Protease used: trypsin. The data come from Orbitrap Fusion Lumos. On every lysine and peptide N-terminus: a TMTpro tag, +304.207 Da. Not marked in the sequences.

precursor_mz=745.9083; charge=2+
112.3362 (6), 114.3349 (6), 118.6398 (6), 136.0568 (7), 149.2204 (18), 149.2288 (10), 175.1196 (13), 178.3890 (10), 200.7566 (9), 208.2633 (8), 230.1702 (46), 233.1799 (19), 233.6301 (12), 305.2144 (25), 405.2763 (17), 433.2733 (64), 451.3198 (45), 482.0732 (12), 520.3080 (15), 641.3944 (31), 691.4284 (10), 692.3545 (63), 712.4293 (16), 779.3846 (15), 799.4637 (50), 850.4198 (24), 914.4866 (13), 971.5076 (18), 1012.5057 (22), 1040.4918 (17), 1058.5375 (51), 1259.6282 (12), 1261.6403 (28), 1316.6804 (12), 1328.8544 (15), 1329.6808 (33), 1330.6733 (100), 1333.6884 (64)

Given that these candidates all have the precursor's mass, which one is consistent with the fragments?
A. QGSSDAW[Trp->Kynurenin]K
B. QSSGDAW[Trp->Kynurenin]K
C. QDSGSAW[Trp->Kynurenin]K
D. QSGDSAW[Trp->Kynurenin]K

D, which is QSGDSAW[Trp->Kynurenin]K.

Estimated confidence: 0.90
What each peak is:
- 305.2144: intact tag
- 405.2763: a1
- 433.2733: b1
- 451.3198: y1
- 520.3080: b2
- 641.3944: y2
- 692.3545: b4
- 712.4293: y3
- 779.3846: b5
- 799.4637: y4
- 850.4198: b6
- 914.4866: y5
- 971.5076: y6
- 1012.5057: a7
- 1040.4918: b7
- 1058.5375: y7